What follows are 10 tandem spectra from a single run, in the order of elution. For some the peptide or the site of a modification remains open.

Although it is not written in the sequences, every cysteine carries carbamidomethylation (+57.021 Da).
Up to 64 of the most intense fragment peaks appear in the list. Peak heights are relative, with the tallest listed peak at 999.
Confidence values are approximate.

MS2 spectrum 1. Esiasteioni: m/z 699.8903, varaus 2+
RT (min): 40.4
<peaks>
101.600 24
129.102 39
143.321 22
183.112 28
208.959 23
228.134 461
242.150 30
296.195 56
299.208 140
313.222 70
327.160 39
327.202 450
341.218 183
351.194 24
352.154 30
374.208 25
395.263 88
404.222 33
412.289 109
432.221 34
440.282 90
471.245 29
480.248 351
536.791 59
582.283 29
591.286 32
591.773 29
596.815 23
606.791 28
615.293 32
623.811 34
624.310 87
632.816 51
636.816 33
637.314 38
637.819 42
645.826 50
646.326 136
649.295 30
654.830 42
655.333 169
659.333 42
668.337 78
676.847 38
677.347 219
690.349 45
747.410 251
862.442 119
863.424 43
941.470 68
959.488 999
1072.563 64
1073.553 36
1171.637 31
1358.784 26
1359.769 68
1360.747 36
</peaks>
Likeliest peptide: GAVVLPN[+0.9840]GTGKTQR
Confidence in the match: 90%
Elemental formula: C59H103N19O20; Bonds covered: 6 of 13; Precursor neutral mass: 1397.766 Da; Order not shown by the fragments: G1-V3, G8-K11, T12-R14
Assigned peaks: 959.488: y9; 228.134: b3; 327.202: b4; 480.248: y9++; 747.410: y7; 299.208: a4; 862.442: y8; 412.289: a5; 440.282: b5; 941.470: y9-H2O; 1072.563: y10; 536.791: y10++; 404.222: y3; 1171.637: y11; 471.245: y9-H2O++; 374.208: y7++

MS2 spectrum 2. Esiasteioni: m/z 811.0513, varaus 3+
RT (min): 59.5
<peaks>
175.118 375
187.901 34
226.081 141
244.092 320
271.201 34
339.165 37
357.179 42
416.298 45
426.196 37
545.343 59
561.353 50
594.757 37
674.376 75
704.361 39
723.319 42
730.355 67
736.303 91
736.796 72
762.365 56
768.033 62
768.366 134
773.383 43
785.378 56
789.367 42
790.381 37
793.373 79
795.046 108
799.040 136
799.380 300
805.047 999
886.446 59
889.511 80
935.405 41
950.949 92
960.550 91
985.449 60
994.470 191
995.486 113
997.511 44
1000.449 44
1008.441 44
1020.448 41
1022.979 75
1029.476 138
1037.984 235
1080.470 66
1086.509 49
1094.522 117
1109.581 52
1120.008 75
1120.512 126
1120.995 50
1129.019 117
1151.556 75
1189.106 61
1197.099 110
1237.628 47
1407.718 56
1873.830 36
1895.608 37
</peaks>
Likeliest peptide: ENISSEQVVFNGEASKEEIKR with a calcium ion in place of two protons (+37.947 Da); the site is not settled
Confidence in the match: 90%
Precursor neutral mass: 2430.132 Da
Assigned peaks: 805.047: p-H2O+++; 175.118: y1; 244.092: b2; 1037.984: y18++; 994.470: y17++; 226.081: b2-H2O; 1029.476: y18-NH3++; 768.366: y20+++ isotope; 1120.512: b20-NH3++; 1129.019: b20++; 1094.522: y19++; 950.949: y16++; 960.550: y8; 889.511: y7; 1151.556: y20++; 674.376: y5; 1120.008: b20-H2O++; 768.033: y20+++; 985.449: y17-H2O++; 545.343: y4; 1407.718: y12; 416.298: y3; 1008.441: b18++; 357.179: b3; 935.405: b17-NH3++; 704.361: y12++; 426.196: b4-H2O; 339.165: b3-H2O

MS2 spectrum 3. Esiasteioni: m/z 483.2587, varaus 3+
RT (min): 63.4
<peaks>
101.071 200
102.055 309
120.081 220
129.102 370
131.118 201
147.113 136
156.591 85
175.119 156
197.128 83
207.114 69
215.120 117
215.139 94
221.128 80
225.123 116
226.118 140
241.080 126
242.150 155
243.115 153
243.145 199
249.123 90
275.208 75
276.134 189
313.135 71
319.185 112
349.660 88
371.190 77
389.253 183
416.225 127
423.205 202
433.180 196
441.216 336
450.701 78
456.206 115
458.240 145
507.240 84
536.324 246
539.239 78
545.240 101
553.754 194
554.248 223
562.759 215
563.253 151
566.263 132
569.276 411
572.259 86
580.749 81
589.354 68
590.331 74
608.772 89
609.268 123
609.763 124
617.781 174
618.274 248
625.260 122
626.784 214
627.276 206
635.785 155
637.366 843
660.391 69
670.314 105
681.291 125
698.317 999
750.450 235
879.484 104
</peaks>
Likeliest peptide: M[+15.9949]LPT[-18.0106]QEITFNKK
Confidence in the match: 65%
Runners-up: M[+15.9949]LPTQE[-18.0106]ITFNKK (5%); another sequence or form (30%)
The peaks do not settle the modification site.
Precursor neutral mass: 1446.754 Da
Assigned peaks (top candidate): 698.317: b6; 637.366: y5; 569.276: b5; 129.102: y1-H2O; 441.216: b4; 102.055: imm E; 536.324: y4; 750.450: y6; 120.081: imm F; 423.205: b4-H2O; 101.071: imm Q; 389.253: y3; 243.115: b2-H2O; 147.113: y1; 681.291: b6-NH3; 319.185: y5++; 879.484: y7; 197.128: b2-CH4SO; 371.190: internal QEI; 275.208: y2

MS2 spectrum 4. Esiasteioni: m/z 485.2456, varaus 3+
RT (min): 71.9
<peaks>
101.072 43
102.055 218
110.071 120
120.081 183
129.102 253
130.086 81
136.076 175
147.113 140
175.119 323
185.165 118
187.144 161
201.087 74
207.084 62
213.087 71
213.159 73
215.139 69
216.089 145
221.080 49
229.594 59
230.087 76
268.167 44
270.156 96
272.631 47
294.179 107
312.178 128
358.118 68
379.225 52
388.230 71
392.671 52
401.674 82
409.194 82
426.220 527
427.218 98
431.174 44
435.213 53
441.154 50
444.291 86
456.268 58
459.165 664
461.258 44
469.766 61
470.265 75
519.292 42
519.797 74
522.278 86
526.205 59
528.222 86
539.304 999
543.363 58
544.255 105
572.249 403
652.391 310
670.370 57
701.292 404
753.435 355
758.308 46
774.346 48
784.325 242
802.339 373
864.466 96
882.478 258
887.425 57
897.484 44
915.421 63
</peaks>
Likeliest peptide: M[+15.9949]NNT[-18.0106]IETILNHR
Confidence in the match: 80%
Runners-up: another sequence or form (20%)
Precursor neutral mass: 1452.715 Da
Assigned peaks: 539.304: y4; 459.165: b4; 426.220: y3; 701.292: b6; 572.249: b5; 802.339: b7; 753.435: y6; 175.119: y1; 652.391: y5; 882.478: y7; 784.325: b7-H2O; 102.055: imm E; 187.144: internal TI-CO; 312.178: y2; 110.071: imm H; 544.255: a5; 427.218: internal T[-18.0106]IET; 864.466: y7-H2O; 270.156: y4++; 522.278: y4-NH3; 409.194: y3-NH3; 215.139: internal TI; 358.118: b3-H2O; 915.421: b8; 887.425: a8; 441.154: b4-H2O; 774.346: a7

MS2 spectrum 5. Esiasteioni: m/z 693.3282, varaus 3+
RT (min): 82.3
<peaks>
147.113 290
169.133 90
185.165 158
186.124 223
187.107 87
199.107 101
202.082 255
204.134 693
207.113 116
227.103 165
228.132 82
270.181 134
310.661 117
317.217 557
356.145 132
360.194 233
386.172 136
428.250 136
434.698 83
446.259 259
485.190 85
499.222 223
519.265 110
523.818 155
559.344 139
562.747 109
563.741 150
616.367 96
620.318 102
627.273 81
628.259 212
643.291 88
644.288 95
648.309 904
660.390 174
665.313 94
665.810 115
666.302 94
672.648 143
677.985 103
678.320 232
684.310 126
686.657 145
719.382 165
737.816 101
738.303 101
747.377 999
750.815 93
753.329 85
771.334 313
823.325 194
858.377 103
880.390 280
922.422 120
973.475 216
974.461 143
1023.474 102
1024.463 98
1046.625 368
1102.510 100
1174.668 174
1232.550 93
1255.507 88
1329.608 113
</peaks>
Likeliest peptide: SFRQEVPEEEYTIELGK, carrying an aluminium ion in place of three protons (+23.958 Da) at an undetermined site
Confidence in the match: 90%
Precursor neutral mass: 2076.963 Da
Assigned peaks: 747.377: b6; 648.309: b5; 204.134: y2; 317.217: y3; 147.113: y1; 446.259: y4; 186.124: y2-H2O; 499.222: b8++; 628.259: b10++; 660.390: y6; 719.382: a6; 563.741: b9++; 559.344: y5; 428.250: y4-H2O; 922.422: y15++; 207.113: a2; 519.265: b4; 620.318: a5; 666.302: y11++; 1255.507: b10; 187.107: y2-NH3

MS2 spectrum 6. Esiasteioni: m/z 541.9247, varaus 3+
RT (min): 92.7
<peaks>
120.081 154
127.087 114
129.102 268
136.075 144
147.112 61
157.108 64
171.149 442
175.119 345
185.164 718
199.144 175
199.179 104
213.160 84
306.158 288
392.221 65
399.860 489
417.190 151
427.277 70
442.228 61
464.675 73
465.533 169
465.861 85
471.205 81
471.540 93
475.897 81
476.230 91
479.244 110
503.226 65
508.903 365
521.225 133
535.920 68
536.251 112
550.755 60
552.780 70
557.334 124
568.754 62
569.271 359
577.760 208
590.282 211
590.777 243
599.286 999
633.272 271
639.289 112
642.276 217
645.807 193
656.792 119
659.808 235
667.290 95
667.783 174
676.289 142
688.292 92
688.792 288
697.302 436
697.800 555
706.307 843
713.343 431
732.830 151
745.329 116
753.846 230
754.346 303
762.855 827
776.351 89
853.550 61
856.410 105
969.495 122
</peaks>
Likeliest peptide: no peptide assigned
Precursor neutral mass: 1622.752 Da

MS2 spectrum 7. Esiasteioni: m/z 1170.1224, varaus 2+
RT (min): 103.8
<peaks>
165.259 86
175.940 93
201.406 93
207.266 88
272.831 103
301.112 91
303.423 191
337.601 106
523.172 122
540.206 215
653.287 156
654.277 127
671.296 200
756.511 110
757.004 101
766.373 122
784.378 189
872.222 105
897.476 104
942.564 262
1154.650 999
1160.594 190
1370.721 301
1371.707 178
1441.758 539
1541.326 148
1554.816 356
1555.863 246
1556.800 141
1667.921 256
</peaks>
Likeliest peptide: EQNADILIATDPDADRLGIAVK picked at isotope +1
Confidence in the match: 90%
Elemental formula: C100H168N28O36; Bonds covered: 7 of 21; Precursor neutral mass: 2338.230 Da (M+1 peak); Order not shown by the fragments: E1-I6, T10-D11, P12-D13, A14-D15, R16-K22
Assigned peaks: 1154.650: y11; 1441.758: y14; 1370.721: y13; 942.564: y9; 1667.921: y16; 540.206: b5-H2O; 671.296: b6; 1160.594: p-H2O++; 784.378: b7; 653.287: b6-H2O; 654.277: b6-NH3; 766.373: b7-H2O; 756.511: y7; 897.476: b8; 301.112: internal NAD

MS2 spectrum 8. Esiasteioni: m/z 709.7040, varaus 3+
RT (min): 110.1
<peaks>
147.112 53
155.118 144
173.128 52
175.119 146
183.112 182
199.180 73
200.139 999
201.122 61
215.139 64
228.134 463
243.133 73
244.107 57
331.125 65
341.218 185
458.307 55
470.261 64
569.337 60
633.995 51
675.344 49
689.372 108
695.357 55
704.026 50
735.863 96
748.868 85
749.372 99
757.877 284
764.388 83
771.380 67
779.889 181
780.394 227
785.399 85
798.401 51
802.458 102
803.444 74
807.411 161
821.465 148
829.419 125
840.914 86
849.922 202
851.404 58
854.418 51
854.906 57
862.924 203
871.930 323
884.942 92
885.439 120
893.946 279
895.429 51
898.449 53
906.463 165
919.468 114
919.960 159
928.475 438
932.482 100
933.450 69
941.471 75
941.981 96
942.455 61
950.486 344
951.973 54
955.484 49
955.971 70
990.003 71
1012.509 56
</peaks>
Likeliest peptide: unassigned
Precursor neutral mass: 2126.090 Da

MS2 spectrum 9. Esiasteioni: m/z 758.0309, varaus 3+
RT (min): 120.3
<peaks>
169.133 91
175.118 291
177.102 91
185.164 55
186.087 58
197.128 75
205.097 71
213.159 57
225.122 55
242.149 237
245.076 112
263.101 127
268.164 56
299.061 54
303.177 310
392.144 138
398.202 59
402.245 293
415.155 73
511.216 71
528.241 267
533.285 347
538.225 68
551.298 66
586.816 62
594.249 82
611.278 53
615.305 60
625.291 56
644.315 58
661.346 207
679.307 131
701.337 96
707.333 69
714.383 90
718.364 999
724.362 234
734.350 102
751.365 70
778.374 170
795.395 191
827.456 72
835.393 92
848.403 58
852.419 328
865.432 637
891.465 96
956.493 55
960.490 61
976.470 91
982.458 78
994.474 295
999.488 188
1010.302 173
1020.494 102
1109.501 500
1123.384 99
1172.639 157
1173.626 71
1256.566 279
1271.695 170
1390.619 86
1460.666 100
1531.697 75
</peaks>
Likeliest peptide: IQNGDP[+15.9949]VAGFFDEFGQMVQR picked at isotope +1
Confidence in the match: 90%
Elemental formula: C100H147N27O32S; Bonds covered: 14 of 19; Precursor neutral mass: 2271.071 Da (M+1 peak); Order not shown by the fragments: I1-Q2, N3-D5, P6-V7, G9-F10
Assigned peaks: 718.364: y6; 865.432: y7; 1109.501: y9; 533.285: y4; 303.177: y2; 994.474: y8; 402.245: y3; 175.118: y1; 1256.566: y10; 528.241: b5; 242.149: b2; 661.346: y5; 392.144: internal FDE; 263.101: internal FD; 245.076: internal DE; 1460.666: y12; 701.337: y6-NH3; 177.102: internal GF-CO; 976.470: y8-H2O; 1531.697: y13; 415.155: internal QNGD; 205.097: internal GF; 511.216: b5-NH3; 186.087: internal GQ; 644.315: y5-NH3; 848.403: y7-NH3; 225.122: b2-NH3

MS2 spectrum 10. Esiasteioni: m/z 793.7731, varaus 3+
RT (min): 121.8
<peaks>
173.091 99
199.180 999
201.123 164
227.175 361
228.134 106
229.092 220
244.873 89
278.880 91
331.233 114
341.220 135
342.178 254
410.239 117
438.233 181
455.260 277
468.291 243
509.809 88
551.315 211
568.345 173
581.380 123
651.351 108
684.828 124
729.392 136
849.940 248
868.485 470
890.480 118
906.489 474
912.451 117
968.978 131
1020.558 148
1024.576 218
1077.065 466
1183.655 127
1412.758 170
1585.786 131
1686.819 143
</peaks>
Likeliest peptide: no peptide assigned
Precursor neutral mass: 2378.297 Da

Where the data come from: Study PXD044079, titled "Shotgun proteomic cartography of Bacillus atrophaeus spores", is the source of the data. The biological source of the sample is Bacillus atrophaeus ATCC 9372. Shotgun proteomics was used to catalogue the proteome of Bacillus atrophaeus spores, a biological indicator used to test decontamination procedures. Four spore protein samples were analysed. The sample: strain: ATCC 9372; material: spores; extract: SDS-PAGE single band, trypsin digest. Proteins were cut into peptides with trypsin. Acquisition instrument: Q Exactive HF.